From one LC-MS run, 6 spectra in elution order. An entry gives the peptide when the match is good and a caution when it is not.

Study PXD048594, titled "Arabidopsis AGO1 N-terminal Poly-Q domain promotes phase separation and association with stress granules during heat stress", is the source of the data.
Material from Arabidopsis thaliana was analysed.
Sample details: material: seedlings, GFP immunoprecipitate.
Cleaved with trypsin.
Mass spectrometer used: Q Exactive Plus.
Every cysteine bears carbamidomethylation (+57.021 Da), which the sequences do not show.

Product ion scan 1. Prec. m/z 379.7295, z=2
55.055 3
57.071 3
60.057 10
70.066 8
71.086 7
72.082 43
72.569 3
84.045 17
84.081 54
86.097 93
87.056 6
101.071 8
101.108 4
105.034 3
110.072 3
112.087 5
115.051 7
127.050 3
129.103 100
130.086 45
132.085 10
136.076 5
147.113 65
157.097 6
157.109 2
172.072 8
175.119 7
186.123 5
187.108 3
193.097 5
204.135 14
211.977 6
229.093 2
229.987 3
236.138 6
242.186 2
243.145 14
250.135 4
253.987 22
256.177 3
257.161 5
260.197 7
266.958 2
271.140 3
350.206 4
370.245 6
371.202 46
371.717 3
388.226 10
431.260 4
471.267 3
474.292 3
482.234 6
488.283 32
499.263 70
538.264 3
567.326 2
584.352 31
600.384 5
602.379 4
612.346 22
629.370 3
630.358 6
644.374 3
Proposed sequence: unknown

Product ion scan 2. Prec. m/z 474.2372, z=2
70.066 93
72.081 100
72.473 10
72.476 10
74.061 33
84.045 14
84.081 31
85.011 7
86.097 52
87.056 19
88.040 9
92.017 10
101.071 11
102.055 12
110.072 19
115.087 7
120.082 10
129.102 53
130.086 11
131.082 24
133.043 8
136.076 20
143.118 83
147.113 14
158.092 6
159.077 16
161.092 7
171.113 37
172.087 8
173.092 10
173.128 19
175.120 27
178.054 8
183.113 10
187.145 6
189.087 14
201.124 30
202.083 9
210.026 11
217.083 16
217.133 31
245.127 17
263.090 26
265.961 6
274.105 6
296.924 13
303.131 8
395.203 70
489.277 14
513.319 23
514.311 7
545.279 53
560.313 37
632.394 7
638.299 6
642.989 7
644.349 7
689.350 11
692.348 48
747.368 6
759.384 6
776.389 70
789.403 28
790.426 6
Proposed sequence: SAPFGQQGR (moderate, 65%)
Fragment assignments: imm. P = 70.066, imm. Q-17 = 84.045, imm. Q = 101.071, imm. F = 120.082, a2 = 131.082, y1-17 = 158.092, b2 = 159.077, y1 = 175.120, y7^2 = 395.203, y5 = 545.279, y6 = 692.348, y7 = 789.403

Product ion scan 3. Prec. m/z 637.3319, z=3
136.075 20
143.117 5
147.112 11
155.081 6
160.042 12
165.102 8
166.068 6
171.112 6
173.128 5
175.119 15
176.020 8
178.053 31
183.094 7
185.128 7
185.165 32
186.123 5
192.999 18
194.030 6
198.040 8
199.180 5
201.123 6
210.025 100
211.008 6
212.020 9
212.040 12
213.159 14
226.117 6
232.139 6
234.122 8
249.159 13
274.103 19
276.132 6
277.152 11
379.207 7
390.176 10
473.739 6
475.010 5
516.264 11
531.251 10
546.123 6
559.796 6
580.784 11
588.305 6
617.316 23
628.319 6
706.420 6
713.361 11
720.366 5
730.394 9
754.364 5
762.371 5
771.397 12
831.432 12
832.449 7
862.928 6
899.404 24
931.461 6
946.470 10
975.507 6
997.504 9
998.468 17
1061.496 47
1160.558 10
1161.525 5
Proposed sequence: none found
Seems to contain ions of: IVDDTITHFGR, charge 2, m/z 637.33; its peaks: y1 = 175.119, b2 = 213.159, y2 = 232.139, y3 = 379.207, y5 = 617.316, y6 = 730.394, y8 = 946.470, y9 = 1061.496

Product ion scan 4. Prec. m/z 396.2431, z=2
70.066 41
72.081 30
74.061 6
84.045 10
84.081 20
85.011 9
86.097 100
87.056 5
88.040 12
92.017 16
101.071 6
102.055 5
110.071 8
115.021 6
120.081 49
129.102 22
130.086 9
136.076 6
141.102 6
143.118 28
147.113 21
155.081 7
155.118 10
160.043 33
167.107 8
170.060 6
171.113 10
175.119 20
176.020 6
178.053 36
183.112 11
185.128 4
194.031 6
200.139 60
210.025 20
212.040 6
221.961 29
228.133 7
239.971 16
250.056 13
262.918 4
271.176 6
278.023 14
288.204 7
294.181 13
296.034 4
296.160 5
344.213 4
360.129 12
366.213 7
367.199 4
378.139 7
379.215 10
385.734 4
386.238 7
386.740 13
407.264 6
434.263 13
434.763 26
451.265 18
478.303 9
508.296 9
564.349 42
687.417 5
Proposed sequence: no confident match

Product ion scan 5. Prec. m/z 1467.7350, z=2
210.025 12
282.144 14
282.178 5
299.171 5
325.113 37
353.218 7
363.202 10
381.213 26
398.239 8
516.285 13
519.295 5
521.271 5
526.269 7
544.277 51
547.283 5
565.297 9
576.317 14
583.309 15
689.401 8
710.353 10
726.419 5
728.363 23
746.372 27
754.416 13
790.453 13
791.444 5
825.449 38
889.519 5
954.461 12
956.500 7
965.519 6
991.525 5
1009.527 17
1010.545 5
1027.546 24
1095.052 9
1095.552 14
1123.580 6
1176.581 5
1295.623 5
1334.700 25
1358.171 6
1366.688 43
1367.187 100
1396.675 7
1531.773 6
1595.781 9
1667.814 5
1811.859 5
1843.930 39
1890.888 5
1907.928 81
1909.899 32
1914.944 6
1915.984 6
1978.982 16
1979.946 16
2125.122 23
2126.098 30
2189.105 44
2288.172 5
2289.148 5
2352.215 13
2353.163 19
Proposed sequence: no peptide assigned

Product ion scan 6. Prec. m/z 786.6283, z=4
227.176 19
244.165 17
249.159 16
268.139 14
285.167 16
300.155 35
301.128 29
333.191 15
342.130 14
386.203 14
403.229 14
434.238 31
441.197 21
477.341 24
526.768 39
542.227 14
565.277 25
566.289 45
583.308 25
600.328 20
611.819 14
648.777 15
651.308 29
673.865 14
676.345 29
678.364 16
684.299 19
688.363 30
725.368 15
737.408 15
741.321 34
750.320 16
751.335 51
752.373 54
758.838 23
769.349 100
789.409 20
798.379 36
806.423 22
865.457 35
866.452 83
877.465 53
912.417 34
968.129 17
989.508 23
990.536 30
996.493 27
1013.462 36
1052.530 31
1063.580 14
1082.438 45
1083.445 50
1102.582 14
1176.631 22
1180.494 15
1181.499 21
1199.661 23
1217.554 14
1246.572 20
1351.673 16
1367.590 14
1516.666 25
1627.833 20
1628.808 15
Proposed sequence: unassigned
Seems to contain ions of: YHPEVDPDEVNALAQLMTWK, charge 3, m/z 786.05; its peaks: b2 = 301.128, y2 = 333.191, y3 = 434.238, y4 = 565.277, y5 = 678.364, b6 = 741.321, y6 = 806.423, y7 = 877.465, b9 = 1082.438